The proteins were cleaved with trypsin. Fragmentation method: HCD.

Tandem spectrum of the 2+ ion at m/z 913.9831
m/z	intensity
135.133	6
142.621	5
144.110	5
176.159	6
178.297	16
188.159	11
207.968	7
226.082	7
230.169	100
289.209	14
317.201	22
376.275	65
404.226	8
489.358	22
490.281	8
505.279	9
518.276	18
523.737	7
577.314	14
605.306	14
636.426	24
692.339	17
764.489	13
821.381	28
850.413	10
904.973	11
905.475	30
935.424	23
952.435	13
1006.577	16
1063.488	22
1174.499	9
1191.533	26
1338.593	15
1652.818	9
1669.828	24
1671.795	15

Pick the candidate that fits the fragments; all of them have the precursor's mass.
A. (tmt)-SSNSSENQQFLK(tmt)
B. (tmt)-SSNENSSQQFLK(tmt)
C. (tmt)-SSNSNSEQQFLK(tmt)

Option A.

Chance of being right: 99%
Peak labels: 230.17 tag ion; 289.21 a1; 317.20 b1; 376.28 y1; 489.36 y2; 490.28 a3; 518.28 b3; 577.31 a4; 605.31 b4; 636.43 y3; 692.34 b5; 764.49 y4; 821.38 b6; 904.97 prec-H2O++; 905.48 prec-NH3++; 935.42 b7; 1006.58 y6; 1063.49 b8; 1191.53 b9